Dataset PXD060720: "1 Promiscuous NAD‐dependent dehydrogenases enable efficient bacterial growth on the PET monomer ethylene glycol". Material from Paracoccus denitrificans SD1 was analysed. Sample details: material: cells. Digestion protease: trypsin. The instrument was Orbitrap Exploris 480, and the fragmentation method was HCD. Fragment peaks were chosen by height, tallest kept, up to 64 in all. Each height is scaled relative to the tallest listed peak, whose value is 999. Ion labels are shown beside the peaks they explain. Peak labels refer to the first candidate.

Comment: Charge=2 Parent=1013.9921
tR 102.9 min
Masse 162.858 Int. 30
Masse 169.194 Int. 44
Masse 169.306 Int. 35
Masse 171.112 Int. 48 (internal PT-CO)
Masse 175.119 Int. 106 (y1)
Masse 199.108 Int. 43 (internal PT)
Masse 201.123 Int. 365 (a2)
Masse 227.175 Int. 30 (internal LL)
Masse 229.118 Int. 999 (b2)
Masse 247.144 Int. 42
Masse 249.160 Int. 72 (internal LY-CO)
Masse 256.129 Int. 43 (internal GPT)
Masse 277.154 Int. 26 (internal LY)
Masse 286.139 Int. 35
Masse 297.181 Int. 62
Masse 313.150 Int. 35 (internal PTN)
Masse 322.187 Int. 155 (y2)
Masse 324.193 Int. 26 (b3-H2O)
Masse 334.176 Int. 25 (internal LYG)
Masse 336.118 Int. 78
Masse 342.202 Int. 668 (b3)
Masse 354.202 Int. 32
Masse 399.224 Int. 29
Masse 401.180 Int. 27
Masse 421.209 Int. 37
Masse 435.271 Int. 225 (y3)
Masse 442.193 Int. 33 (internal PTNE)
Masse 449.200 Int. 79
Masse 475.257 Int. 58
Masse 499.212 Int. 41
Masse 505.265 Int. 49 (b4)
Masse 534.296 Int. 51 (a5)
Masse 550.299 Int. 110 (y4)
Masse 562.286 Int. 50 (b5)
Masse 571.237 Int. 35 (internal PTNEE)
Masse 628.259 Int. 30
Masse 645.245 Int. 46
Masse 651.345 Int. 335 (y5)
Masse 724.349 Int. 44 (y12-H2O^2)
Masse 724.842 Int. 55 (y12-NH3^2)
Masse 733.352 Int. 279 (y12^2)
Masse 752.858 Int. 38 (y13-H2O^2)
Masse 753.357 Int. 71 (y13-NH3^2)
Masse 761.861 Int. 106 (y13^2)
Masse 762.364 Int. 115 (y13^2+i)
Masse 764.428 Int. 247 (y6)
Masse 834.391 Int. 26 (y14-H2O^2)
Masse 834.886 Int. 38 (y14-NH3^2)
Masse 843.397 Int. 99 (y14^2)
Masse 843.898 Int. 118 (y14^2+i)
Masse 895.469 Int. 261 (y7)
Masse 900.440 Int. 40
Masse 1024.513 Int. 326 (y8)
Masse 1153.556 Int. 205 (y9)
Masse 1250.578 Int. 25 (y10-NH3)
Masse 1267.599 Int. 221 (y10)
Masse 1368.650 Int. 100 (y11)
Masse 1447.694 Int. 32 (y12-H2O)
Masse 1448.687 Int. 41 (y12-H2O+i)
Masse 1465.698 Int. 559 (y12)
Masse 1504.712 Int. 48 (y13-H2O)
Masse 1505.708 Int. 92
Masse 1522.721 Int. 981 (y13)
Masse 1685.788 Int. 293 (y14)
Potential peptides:
  DLLYGPTNEEMITDIFR, probability 99%
PTMs: none
Elemental formula: C90H139N21O30S
Calculated mass: 2025.9717 Da
Error: -1.0 ppm
Backbone bonds with an ion: 15 of 16
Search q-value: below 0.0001
Observed mass: 2025.970 Da